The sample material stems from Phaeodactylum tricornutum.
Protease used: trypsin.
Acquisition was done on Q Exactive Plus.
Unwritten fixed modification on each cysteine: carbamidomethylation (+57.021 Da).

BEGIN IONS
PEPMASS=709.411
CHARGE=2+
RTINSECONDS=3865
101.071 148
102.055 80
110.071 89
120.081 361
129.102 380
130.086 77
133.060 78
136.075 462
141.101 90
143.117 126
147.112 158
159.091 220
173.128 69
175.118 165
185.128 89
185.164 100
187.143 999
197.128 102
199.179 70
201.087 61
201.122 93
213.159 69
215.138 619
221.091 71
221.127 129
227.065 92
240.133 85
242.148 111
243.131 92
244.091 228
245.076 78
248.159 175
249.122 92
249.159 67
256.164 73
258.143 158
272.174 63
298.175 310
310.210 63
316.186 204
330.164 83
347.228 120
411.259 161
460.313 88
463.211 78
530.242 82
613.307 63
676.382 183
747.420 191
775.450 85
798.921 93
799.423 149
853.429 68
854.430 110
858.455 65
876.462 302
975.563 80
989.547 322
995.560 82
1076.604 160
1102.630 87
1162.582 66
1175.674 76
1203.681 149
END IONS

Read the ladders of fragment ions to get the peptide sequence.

For the precursor at m/z 709.411 in charge state 2+, the neutral mass is 1416.807 Da.

The y series is read from the C-terminus and starts from water plus a proton (19.018):
y1 147.112: +128.094 = K
y2 248.159: +101.047 = T
y3 347.228: +99.069 = V
y4 460.313: +113.085 = L/I
y6 676.382: +216.069 = a gap, perhaps D + T, or E + S
y7 747.420: +71.038 = A
y8 876.462: +129.042 = E
y9 989.547: +113.085 = L/I
y10 1102.630: +113.083 = L/I
y11 1203.681: +101.051 = T
Last y ion to MH+: 214.13 = a gap, perhaps L/I + T

Start at 1.007 (a proton) and follow the b series from the N-terminus:
b2 215.138: +214.131 = a gap, perhaps L/I + T
b3 316.186: +101.048 = T

Result: [214.131 Da]TLLEA[216.069 Da]LVTK, incomplete where a mass is shown. Leu and Ile weigh the same, so both are written L.

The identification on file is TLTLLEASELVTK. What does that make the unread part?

214.131: TL, 214.132 by calculation
216.069: SE, 216.075 by calculation
Peptide mass: 1416.808 Da (calculated).

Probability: 99%
Labelled peaks: E immonium = 102.055, y1-18 = 129.102, y1-17 = 130.086, y1 = 147.112, internal VT-28 = 173.128, internal LV-28 = 185.164, a2 = 187.143, b2-18 = 197.128, internal EA = 201.087, internal VT = 201.122, internal LV = 213.159, b2 = 215.138, internal LE = 243.131, y2 = 248.159, b3-18 = 298.175, b3 = 316.186, internal SEL = 330.164, y3 = 347.228, b4-18 = 411.259, y4 = 460.313, y6 = 676.382, y7 = 747.420, y8-18 = 858.455, y8 = 876.462, y9 = 989.547, y10 = 1102.630, y11 = 1203.681